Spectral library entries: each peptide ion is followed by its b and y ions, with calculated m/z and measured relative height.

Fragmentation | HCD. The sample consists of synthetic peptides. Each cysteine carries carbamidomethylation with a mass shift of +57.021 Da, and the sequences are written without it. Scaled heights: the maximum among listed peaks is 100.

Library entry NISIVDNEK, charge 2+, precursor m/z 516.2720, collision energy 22
147.113	1	y1
228.134	38	b2
276.155	1	y2
315.166	4	b3
359.193	1	y6^2
390.198	1	y3
402.709	1	y7^2
428.250	1	b4
459.251	3	y8^2
505.225	4	y4
527.319	1	b5
604.294	15	y5
642.346	1	b6
717.378	11	y6
804.410	100	y7
885.431	1	b8
917.494	1	y8

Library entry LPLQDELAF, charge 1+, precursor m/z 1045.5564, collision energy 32
166.086	2	y1
211.144	71	b2
237.123	3	y2
324.228	25	b3
350.207	1	y3
452.287	39	b4
479.250	1	y4
567.314	49	b5
696.356	100	b6
809.440	22	b7
880.477	9	b8
932.472	7	y8

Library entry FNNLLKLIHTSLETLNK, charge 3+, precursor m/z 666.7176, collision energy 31
147.113	32	y1
261.156	53	y2
262.119	69	b2
374.240	6	y3
376.162	45	b3
475.287	22	y4
489.246	22	b4
521.780	42	y9^2
547.329	35	b9^2
578.322	9	y10^2
597.853	26	b10^2
602.330	10	b5
604.330	22	y5
634.864	27	y11^2
641.369	8	b11^2
698.912	40	y12^2
717.414	8	y6
730.425	8	b6
755.454	56	y13^2
762.433	34	b13^2
804.446	100	y7
811.996	29	y14^2
812.956	29	b14^2
843.509	35	b7
869.017	60	y15^2
905.494	73	y8
926.039	23	y16^2
956.593	31	b8
1042.553	36	y9
1155.637	6	y10

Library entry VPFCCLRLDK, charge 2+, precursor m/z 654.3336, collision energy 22
147.113	9	y1
197.128	8	b2
262.140	3	y2
344.197	4	b3
375.224	4	y3
482.739	1	y7^2
504.228	3	b4
523.767	1	b8^2
531.325	4	y4
556.273	22	y8^2
581.281	24	b9^2
604.799	100	y9^2
777.342	2	b6
804.440	4	y6
933.443	3	b7
964.470	6	y7
1046.527	3	b8
1111.539	13	y8
1161.554	8	b9
1208.591	2	y9

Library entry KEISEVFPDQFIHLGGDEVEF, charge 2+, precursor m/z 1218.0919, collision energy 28
166.086	1	y1
258.145	13	b2
295.129	3	y2
371.229	33	b3
394.197	3	y3
458.261	11	b4
558.272	7	y10^2
587.304	27	b5
686.372	78	b6
752.310	8	y7
785.899	9	b13^2
833.440	100	b7
842.441	6	b14^2
865.394	10	y8
870.951	4	b15^2
875.410	1	y15^2
899.462	3	b16^2
930.493	3	b8
956.976	17	b17^2
1002.453	39	y9
1021.497	21	b18^2
1045.520	15	b9
1071.031	30	b19^2
1115.537	8	y10
1135.552	30	b20^2
1173.579	5	b10
1262.605	5	y11
1320.647	3	b11
1390.664	4	y12
1433.731	3	b12
1602.743	2	y14

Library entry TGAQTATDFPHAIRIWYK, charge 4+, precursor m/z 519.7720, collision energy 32
147.113	12	y1
159.076	50	b2
230.114	22	b3
310.176	9	y2
358.172	10	b4
362.878	7	y8^3
395.229	17	y9^3
444.252	9	y10^3
459.220	5	b5
475.285	7	y7^2
482.594	2	y11^3
496.255	3	y3
516.277	11	y12^3
543.814	49	y8^2
592.340	100	y9^2
665.875	55	y10^2
723.388	43	y11^2
746.332	5	b8
765.441	8	y5
773.912	77	y12^2
809.430	28	y13^2
859.954	23	y14^2
878.525	9	y6
949.562	21	y7
1086.621	11	y8
1183.673	15	y9

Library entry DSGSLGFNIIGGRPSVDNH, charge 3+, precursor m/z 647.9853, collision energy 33
156.077	100	y1
203.066	10	b2
260.088	2	b3
270.120	7	y2
347.120	7	b4
385.147	2	y3
469.726	6	y9^2
582.810	3	y11^2
639.831	16	y12^2
668.300	2	y6
713.365	4	y13^2
741.876	16	y14^2
798.418	4	y15^2
870.445	2	y17^2
938.444	14	y9
1051.528	10	y10
1278.655	2	y12

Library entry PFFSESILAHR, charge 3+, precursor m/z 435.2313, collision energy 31
156.593	4	y2^2
175.119	24	y1
192.111	6	y3^2
245.128	19	b2
248.653	17	y4^2
305.195	2	y5^2
312.178	22	y2
348.711	3	y6^2
383.215	85	y3
392.197	12	b3
413.233	2	y7^2
456.749	6	y8^2
479.229	6	b4
496.299	100	y4
530.283	8	y9^2
603.817	5	y10^2
608.271	11	b5
609.383	13	y5
695.304	20	b6
696.415	13	y6
808.388	2	b7
825.458	7	y7
912.490	18	y8
1059.558	2	y9

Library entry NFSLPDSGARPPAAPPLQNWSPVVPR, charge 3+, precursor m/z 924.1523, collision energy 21
175.119	1	y1
262.119	26	b2
272.172	5	y2
349.151	9	b3
371.240	1	y3
462.235	7	b4
470.309	1	y4
541.791	1	y9^2
559.287	1	b5
567.361	4	y5
646.859	1	y11^2
654.393	4	y6
655.828	1	b13^2
674.314	1	b6
691.347	4	b14^2
695.385	32	y12^2
730.904	2	y13^2
739.873	2	b15^2
761.346	1	b7
788.399	1	b16^2
818.368	1	b8
840.473	2	y7
844.941	1	b17^2
863.475	9	y16^2
908.971	1	b18^2
941.526	3	y17^2
954.516	3	y8
965.992	1	b19^2
977.044	1	y18^2
1005.555	4	y19^2
1045.506	5	b10
1049.071	5	y20^2
1059.032	2	b20^2
1082.574	1	y9
1102.548	2	b21^2
1106.585	2	y21^2
1151.074	1	b22^2
1155.111	100	y22^2
1195.658	1	y10
1200.608	1	b23^2
1211.653	6	y23^2
1250.143	1	b24^2
1255.169	14	y24^2
1292.711	1	y11
1310.649	1	b13
1381.686	7	b14
1389.764	2	y12
1460.801	1	y13
1725.943	1	y16

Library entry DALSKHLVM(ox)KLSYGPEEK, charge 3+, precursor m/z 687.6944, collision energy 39
147.113	100	y1
187.071	52	b2
258.145	50	b5^2
276.155	28	y2
300.155	23	b3
387.187	20	b4
502.251	39	y4
515.282	8	b5
559.272	74	y5
652.341	17	b6
722.336	27	y6
765.425	21	b7
773.900	7	y13^2
809.368	51	y7
864.494	8	b8
922.452	24	y8
1050.547	12	y9

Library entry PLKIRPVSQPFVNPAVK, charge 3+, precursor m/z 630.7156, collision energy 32
147.113	34	y1
211.144	34	b2
246.181	20	y2
317.218	4	y3
339.239	7	b3
402.776	5	b7^2
414.271	32	y4
436.255	43	y8^2
446.292	5	b8^2
452.323	3	b4
500.285	3	y9^2
510.322	40	b9^2
528.314	20	y5
558.848	9	b10^2
608.424	5	b5
627.382	16	y6
632.382	18	b11^2
681.916	16	b12^2
719.912	14	y13^2
738.938	41	b13^2
774.451	17	y7
776.454	36	y14^2
822.983	8	b15^2
840.501	100	y15^2
871.504	59	y8
872.517	29	b16^2
897.043	36	y16^2
1019.636	22	b9

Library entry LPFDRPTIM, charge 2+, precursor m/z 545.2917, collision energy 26
150.058	7	y1
211.144	7	b2
263.142	2	y2
358.213	1	b3
414.224	7	b7^2
440.223	1	y7^2
461.243	1	y4
470.766	9	b8^2
473.239	1	b4
488.750	100	y8^2
617.344	2	y5
629.341	2	b5
732.371	7	y6
827.441	6	b7
879.439	27	y7
940.525	6	b8
976.492	14	y8

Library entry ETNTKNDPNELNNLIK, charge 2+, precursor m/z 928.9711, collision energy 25
147.113	9	y1
260.197	13	y2
345.140	2	b3
373.281	3	y3
446.188	14	b4
487.324	6	y4
574.283	6	b5
601.367	11	y5
688.326	10	b6
706.381	11	y12^2
714.451	11	y6
742.834	12	b13^2
756.904	19	y13^2
799.376	27	b14^2
803.353	69	b7
813.926	21	y14^2
843.493	3	y7
855.918	15	b15^2
864.450	26	y15^2
1014.449	2	b9
1054.589	100	y9
1143.491	7	b10
1169.616	23	y10
1256.575	12	b11
1283.659	54	y11
1370.618	3	b12
1411.754	14	y12
1484.661	3	b13
1597.745	7	b14
1710.829	3	b15